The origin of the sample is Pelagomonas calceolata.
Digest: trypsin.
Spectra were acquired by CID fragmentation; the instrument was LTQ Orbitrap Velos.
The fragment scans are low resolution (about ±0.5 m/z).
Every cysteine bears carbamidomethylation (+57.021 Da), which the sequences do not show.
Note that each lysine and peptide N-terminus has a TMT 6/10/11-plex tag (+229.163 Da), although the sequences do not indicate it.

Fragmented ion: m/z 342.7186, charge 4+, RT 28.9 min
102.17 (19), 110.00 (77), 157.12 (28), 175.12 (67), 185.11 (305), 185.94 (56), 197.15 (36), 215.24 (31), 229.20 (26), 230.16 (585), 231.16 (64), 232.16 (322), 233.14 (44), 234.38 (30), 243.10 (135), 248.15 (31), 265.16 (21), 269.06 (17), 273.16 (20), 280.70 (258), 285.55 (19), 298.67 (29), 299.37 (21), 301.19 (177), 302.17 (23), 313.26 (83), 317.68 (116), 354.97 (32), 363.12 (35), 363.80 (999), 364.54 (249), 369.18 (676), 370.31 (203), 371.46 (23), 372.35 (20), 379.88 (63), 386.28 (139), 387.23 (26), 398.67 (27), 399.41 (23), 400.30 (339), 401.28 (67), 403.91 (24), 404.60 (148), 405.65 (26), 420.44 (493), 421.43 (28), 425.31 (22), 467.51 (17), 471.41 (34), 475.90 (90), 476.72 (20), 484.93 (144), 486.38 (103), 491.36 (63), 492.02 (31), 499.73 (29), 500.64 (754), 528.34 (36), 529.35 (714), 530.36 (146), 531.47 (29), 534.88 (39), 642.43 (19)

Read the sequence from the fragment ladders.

The 4+ precursor at m/z 342.7186 corresponds to a neutral mass of 1366.845 Da.

y-ion ladder, read starting at the C-terminus, from H2O plus a proton (19.018):
y1 175.12: +156.10 = R
y2 232.16: +57.04 = G
y3 369.18: +137.02 = H
Spacing between the final y ion and MH+: 998.67 = a gap that this step does not resolve

b ladder, read from the N-terminal end, beginning with a proton (1.007):
b1 301.19: +300.18 = A with the terminal +229.16
b2 400.30: +99.11 = V
b3 529.35: +129.05 = E
b4 642.43: +113.08 = L/I

From b 642.43, y 369.18 and the neutral mass: 357.25 = K(+229.16)

The peptide AVEIKHGR is the match, with a theoretical mass of 1366.845 Da. Caveat: nothing in these steps tells L from I.

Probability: 99%
Peak labels: 110.00 (imm(H)), 157.12 (y1-H2O), 175.12 (y1), 185.11 (y3^2), 232.16 (y2), 243.10 (y4^3), 280.70 (y5^3), 301.19 (b1), 363.80 (y4^2), 369.18 (y3), 370.31 (y3+i), 400.30 (b2), 401.28 (b2+i), 420.44 (y5^2), 475.90 (y6-H2O^2), 484.93 (y6^2), 500.64 (b5^2), 529.35 (b3), 530.36 (b3+i), 642.43 (b4)